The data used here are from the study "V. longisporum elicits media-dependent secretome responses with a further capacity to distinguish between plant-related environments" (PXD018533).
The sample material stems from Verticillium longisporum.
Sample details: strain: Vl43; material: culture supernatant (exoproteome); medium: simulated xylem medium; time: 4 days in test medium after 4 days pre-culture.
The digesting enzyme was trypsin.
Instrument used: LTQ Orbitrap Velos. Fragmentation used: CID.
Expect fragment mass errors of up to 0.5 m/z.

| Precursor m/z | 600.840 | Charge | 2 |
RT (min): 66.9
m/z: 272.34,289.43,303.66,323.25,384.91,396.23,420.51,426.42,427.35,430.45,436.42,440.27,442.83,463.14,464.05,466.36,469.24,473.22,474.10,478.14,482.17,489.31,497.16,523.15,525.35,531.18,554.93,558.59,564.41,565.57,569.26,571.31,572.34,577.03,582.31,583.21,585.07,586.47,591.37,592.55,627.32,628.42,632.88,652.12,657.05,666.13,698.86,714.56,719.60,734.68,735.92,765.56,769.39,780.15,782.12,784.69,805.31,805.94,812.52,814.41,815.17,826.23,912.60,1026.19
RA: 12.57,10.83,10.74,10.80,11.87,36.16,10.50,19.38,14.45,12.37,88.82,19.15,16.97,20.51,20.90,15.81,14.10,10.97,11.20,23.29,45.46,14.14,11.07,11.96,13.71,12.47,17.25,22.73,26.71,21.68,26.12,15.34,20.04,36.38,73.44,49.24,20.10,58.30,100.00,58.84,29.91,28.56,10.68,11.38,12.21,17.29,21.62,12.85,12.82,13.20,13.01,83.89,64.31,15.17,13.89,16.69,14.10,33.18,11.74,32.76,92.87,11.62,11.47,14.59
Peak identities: no ion series assigned
Top candidate: no peptide assigned
Neutral mass: 1199.665 Da